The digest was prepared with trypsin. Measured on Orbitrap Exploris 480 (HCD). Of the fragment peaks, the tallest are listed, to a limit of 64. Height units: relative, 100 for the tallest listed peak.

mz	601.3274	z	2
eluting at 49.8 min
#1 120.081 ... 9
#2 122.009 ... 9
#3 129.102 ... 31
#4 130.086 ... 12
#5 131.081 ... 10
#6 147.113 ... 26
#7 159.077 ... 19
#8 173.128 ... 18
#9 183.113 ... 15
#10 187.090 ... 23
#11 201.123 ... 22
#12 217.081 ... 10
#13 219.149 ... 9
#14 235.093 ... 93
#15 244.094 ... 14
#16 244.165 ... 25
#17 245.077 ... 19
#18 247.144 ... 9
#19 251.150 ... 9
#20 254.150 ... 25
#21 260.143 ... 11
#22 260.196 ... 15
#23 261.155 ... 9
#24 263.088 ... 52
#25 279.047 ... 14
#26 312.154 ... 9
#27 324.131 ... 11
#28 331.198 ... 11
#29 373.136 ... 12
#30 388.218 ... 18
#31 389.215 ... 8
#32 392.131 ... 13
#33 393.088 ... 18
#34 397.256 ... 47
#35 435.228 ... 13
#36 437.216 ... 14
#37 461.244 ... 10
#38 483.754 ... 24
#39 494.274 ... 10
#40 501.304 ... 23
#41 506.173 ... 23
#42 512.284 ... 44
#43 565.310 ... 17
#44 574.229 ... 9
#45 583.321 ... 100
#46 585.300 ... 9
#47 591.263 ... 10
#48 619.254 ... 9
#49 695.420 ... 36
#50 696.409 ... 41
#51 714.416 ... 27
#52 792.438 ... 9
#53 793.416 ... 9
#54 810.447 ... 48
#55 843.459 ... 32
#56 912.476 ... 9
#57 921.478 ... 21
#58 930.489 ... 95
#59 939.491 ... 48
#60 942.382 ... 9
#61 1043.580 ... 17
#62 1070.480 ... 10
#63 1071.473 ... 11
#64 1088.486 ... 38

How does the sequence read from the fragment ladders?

Precursor record: m/z 601.3274 | charge 2+ | neutral mass 1200.640 Da.

y ladder as read from the C-terminus, with water plus a proton (19.018) as the base:
y1 147.113: +128.095 = K
y2 244.165: +97.052 = P
y3 331.198: +87.033 = S
y4 388.218: +57.020 = G
y5 501.304: +113.086 = L/I
y7 714.416: +213.112 = a gap (could be G + R, or N + V, in either order)
y8 843.459: +129.043 = E
y9 930.489: +87.030 = S
y10 1043.580: +113.091 = L/I
Delta (MH+ - last y): 158.07 = a gap (could be A + S, or G + T, in either order)

Sequence with mass gaps: [158.07]LSE[213.112]LGSPK. L stands for leucine or isoleucine, which have the same mass.

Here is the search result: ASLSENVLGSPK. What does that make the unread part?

- AS: calculated 158.069, observed 158.07
- NV: calculated 213.111, observed 213.112
Total: 1200.635 Da calculated, 1200.640 Da from the precursor.

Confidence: firm, 99%
Peak labels:
- 129.102: y1-H2O
- 130.086: y1-NH3
- 131.081: a2
- 147.113: y1
- 159.077: b2
- 244.165: y2
- 254.150: b3-H2O
- 331.198: y3
- 388.218: y4
- 501.304: y5
- 696.409: y7-H2O
- 714.416: y7
- 843.459: y8
- 912.476: y9-H2O
- 930.489: y9
- 1043.580: y10